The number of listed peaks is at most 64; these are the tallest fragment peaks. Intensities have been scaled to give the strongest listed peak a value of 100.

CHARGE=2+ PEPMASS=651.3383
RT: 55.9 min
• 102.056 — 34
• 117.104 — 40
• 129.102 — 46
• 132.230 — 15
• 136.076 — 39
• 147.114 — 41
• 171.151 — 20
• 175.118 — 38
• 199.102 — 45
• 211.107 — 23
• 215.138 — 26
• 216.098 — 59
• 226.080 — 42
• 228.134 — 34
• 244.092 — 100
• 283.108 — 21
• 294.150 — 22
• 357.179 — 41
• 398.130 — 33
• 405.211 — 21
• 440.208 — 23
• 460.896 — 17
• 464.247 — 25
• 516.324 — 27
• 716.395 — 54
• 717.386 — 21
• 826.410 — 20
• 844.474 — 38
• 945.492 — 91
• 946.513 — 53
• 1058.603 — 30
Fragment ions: 244.092 is b2, 945.492 is y8, 216.098 is a2, 716.395 is y6, 226.080 is b2-H2O, 357.179 is b3, 175.118 is y1, 102.056 is immonium E, 1058.603 is y9, 516.324 is y4, 215.138 is int. LT, 464.247 is y8-H2O^2, 440.208 is b4-H2O
Assignment: NELTQAEVIER
Confidence: almost certain, 99%
Elemental formula: C54H92N16O21 | Monoisotopic mass: 1300.6623 Da | Explained intensity: 52% | Cleavages seen: 5 of 10 | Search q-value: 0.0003 | Protein match: tRNA uridine(34) hydroxylase (trhO, Q04MY5) | Protein positions: 304-314 | Taxon: Streptococcus pneumoniae | Measured neutral mass: 1300.662 Da

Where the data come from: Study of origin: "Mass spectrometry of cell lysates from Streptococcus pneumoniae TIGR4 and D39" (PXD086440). Organisms in this study: Streptococcus pneumoniae TIGR4 and Streptococcus pneumoniae D39. Sample conditions: strain: TIGR4; genotype: wild type; material: cell lysate; extract: size-exclusion fractions 4-5, >10 kDa, SDS-PAGE band. Proteins were subjected to digestion with trypsin. The measurements were made on Q Exactive HF.